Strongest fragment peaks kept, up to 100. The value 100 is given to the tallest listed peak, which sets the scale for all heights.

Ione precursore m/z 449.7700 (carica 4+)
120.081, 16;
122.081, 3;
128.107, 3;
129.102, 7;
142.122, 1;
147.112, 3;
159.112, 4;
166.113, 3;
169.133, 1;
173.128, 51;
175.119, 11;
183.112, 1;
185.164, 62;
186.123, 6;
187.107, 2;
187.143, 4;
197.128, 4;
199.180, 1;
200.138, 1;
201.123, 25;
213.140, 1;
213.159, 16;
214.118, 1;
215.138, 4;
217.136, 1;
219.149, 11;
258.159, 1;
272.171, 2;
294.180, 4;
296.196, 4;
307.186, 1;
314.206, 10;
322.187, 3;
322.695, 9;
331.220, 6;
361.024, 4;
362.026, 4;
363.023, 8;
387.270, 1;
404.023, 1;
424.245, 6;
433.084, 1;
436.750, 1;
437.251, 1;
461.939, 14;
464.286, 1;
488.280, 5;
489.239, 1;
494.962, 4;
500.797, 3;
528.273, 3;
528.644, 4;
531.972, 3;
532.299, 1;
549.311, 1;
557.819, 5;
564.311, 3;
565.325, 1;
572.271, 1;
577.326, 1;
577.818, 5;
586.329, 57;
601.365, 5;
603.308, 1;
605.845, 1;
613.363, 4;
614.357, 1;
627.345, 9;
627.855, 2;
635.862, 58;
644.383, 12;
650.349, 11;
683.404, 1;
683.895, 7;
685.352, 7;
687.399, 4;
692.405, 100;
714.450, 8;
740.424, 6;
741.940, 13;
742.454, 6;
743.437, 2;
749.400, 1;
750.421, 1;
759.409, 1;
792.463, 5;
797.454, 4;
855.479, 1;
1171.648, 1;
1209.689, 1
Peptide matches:
#1 VITVLVGNKIDLAERR	good
Modified residues: none
Chemical formula: C79H142N24O23
Calculated monoisotopic mass: 1795.0680 Da
Precursor mass error: -9.5 ppm
Explained intensity: 73%
Protein match: Ras-related protein Rab-30 (RAB30, Q15771)
Taxon: Homo sapiens
Residues whose order the peaks leave open: V1-I2, L12-E14
Explained peaks: 166.113 y2 2+, 173.128 int. TV-CO, 175.119 y1, 183.112 int. TV-H2O, 185.164 a2, 187.143 int. IT-CO, 197.128 int. IT-H2O, 201.123 int. TV, 213.159 b2, 215.138 int. IT, 296.196 b3-H2O, 314.206 b3, 322.695 y5 2+, 331.220 y2, 424.245 y11 3+, 436.750 y7 2+, 437.251 y7 2+ isotope, 461.939 y12 3+, 494.962 y13 3+, 500.797 y8 2+, 528.644 y14 3+, 549.311 y9-NH3 2+, 557.819 y9 2+, 577.326 y10-H2O 2+, 577.818 y10-NH3 2+, 586.329 y10 2+, 635.862 y11 2+, 644.383 y5, 683.404 y12-H2O 2+, 683.895 y12-NH3 2+, 692.405 y12 2+, 741.940 y13 2+, 759.409 y6, 792.463 y14 2+, 1171.648 y10

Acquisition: Material from Homo sapiens was analysed. Enzyme: trypsin. The spectra were recorded with HCD fragmentation.